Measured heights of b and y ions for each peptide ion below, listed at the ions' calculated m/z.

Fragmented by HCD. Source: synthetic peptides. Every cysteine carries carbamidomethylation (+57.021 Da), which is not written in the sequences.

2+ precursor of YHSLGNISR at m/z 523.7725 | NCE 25
175.119=30[y1]  262.151=10[y2]  301.130=779[b2]  388.162=110[b3]  442.241=410[y8 2+]
489.278=10[y4]  501.246=20[b4]  546.299=140[y5]  659.383=160[y6]  746.416=999[y7]
785.394=10[b7]

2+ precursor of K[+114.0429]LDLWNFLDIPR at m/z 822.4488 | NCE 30
175.119=70[y1]  272.172=799[y2]  356.229=330[b2]  385.256=599[y3]  471.256=340[b3]
500.283=280[y4]  584.340=300[b4]  613.367=250[y5]  760.435=330[y6]  770.420=220[b5]
874.478=739[y7]  884.462=70[b6]  1031.531=70[b7]  1060.557=859[y8]  1144.615=60[b8]
1173.641=380[y9]  1259.642=70[b9]  1288.668=999[y10]  1372.726=60[b10]  1401.753=160[y11]

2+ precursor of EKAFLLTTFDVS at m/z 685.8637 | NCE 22
106.050=70[y1]  205.118=360[y2]  258.145=40[b2]  320.145=90[y3]  329.182=40[b3]
467.214=100[y4]  476.250=120[b4]  526.295=30[b9 2+]  568.261=150[y5]  583.808=979[b10 2+]
589.334=210[b5]  633.342=579[b11 2+]  669.309=370[y6]  702.419=519[b6]  782.393=180[y7]
803.466=190[b7]  895.477=70[y8]  904.514=140[b8]  1042.546=30[y9]  1051.582=150[b9]
1166.609=999[b10]  1265.678=80[b11]

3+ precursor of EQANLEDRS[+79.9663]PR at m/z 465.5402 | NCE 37
175.119=250[y1]  258.108=30[b2]  272.172=999[y2]  298.139=50[y4 2+]  355.653=30[y5 2+]
533.737=20[y8 2+]  569.256=50[y9 2+]  839.341=20[y6]